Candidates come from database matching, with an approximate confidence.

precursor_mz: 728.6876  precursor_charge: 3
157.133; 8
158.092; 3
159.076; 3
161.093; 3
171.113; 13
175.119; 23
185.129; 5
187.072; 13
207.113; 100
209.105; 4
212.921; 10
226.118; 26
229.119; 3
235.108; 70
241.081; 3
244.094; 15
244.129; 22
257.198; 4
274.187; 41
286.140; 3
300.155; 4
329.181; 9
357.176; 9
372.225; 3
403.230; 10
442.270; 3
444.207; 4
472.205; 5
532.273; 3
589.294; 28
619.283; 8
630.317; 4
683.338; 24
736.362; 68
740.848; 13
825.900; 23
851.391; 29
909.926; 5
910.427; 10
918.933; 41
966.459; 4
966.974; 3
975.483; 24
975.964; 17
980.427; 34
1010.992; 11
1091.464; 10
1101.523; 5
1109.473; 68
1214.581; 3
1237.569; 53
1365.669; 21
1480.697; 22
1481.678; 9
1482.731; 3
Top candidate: YALGEGIDKKEEDFGEEVR
Posterior probability: 99%
Formula: C95H146N24O35
Calculated monoisotopic mass: 2183.0382 Da
Explained intensity: 88%
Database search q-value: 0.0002
Neutral mass: 2183.041 Da
Residues the ladder does not order: G4-E5, G6-I7
Explained peaks: 157.133 = internal AL-CO, 158.092 = y_1-NH3, 159.076 = internal GE-CO, 171.113 = internal LG, 175.119 = y_1, 185.129 = internal AL, 187.072 = internal GE, 207.113 = a_2, 229.119 = internal ID, 235.108 = b_2, 244.094 = internal GEG, 244.129 = internal DK, 257.198 = internal KK, 274.187 = y_2, 286.140 = internal GID, 300.155 = internal LGE, 357.176 = internal LGEG, 372.225 = internal DKK, 403.230 = y_3, 532.273 = y_4, 589.294 = y_5, 619.283 = y_10++, 683.338 = y_11++, 736.362 = y_6, 740.848 = y_12++, 825.900 = y_14++, 851.391 = y_7, 909.926 = y_16-H2O++, 910.427 = y_16-NH3++, 918.933 = y_16++, 975.483 = y_17++, 980.427 = y_8, 1010.992 = y_18++, 1091.464 = y_9-H2O, 1109.473 = y_9, 1237.569 = y_10, 1365.669 = y_11, 1480.697 = y_12

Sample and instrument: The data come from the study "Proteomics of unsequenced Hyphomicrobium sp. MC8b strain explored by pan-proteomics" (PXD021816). Sample species: Hyphomicrobium sp. MC8b. Enzymatic digestion was performed using trypsin. For these measurements the instrument was Q Exactive HF.